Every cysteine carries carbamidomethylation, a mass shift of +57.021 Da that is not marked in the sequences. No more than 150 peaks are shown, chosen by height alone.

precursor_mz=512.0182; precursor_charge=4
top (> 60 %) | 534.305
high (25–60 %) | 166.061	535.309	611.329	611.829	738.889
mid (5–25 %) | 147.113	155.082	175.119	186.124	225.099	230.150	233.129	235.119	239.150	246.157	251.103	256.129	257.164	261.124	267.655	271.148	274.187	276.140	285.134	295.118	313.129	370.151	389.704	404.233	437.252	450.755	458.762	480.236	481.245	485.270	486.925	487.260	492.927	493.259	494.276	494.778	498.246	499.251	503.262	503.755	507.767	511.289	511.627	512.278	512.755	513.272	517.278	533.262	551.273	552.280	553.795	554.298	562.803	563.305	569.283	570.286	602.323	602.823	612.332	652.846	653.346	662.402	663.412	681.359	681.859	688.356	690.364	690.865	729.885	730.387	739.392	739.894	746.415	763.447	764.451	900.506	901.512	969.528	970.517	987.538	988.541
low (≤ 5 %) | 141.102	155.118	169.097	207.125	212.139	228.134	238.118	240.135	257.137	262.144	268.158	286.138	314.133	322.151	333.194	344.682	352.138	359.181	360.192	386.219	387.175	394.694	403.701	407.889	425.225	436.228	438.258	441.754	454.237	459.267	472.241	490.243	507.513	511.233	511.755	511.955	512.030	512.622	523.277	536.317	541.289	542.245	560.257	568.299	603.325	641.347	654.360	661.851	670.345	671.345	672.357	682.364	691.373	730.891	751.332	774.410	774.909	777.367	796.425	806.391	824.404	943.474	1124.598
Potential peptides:
1. (fo)-HFGKAPGTPHSHTKPYVR, probability 0.85
Mods: formylation on the N-terminus
Molecular formula: C93H137N29O24
Calculated mass: 2044.0391 Da
Backbone bonds with an ion: 17 of 17
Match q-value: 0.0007
Organism: Mus musculus
Observed mass: 2044.044 Da
Residues whose order the peaks leave open: none
Peak labels: 175.119 y1 | 274.187 y2 | 437.252 y3 | 534.305 y4 | 267.655 y4^2 | 662.402 y5 | 763.447 y6 | 900.506 y7 | 450.755 y7^2 | 987.538 y8 | 494.276 y8^2 | 1124.598 y9 | 562.803 y9^2 | 611.329 y10^2 | 407.889 y10^3 | 661.851 y11^2 | 690.364 y12^2 | 738.889 y13^2 | 492.927 y13^3 | 774.410 y14^2 | 166.061 b1 | 313.129 b2 | 370.151 b3 | 498.246 b4 | 569.283 b5 | 824.404 b8 | 257.164 y2-NH3 | 517.278 y4-NH3 | 746.415 y6-NH3 | 441.754 y7-H2O^2 | 969.528 y8-H2O | 970.517 y8-NH3 | 485.270 y8-H2O^2 | 553.795 y9-H2O^2 | 602.323 y10-H2O^2 | 652.846 y11-H2O^2 | 681.359 y12-H2O^2 | 729.885 y13-H2O^2 | 295.118 b2-H2O | 352.138 b3-H2O | 480.236 b4-H2O | 551.273 b5-H2O | 276.140 b5-H2O^2 | 806.391 b8-H2O | 403.701 b8-H2O^2 | 285.134 a2 | 541.289 a5 | 507.513 p-H2O^4 | 141.102 internal-AP-CO | 155.082 internal-PG | 169.097 internal-AP | 186.124 internal-GK | 207.125 internal-PH-CO | 212.139 internal-TK-H2O | 225.099 internal-HS | 230.150 internal-TK | 233.129 internal-PY-CO | 235.119 internal-PH | 238.118 internal-PGT-H2O | 256.129 internal-PGT | 261.124 internal-PY | 322.151 internal-PHS | 333.194 internal-FGK | 360.192 internal-PYV | 404.233 internal-FGKA | 490.243 internal-PGTPH | 560.257 internal-PHSHT | 688.356 internal-PHSHTK | 268.158 y4^2 M+1 | 286.138 a2 M+1 | 314.133 b2 M+1 | 438.258 y3 M+1 | 493.259 y13^3 M+1 | 494.778 y8^2 M+1 | 499.251 b4 M+1 | 507.767 p-H2O^4 M+1 | 535.309 y4 M+1 | 552.280 b5-H2O M+1 | 554.298 y9-H2O^2 M+1 | 563.305 y9^2 M+1 | 570.286 b5 M+1 | 602.823 y10-H2O^2 M+1 | 603.325 y10-H2O^2 M+2 | 611.829 y10^2 M+1 | 612.332 y10^2 M+2 | 653.346 y11-H2O^2 M+1 | 681.859 y12-H2O^2 M+1 | 682.364 y12-H2O^2 M+2 | 690.865 y12^2 M+1 | 691.373 y12^2 M+2 | 730.387 y13-H2O^2 M+1 | 730.891 y13-H2O^2 M+2 | 739.392 y13^2 M+1 | 739.894 y13^2 M+2 | 764.451 y6 M+1 | 774.909 y14^2 M+1 | 901.512 y7 M+1 | 988.541 y8 M+1

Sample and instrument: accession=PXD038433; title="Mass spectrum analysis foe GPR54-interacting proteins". Biological source: Mus musculus. Experimental condition: strain: RAW264.7; material: macrophage cell line whole-cell lysate; time: 20 minutes; extract: anti-Gpr54 immunoprecipitation, on-bead tryptic digest. Cleavage enzyme: trypsin. Which instrument and fragmentation? Q Exactive and HCD.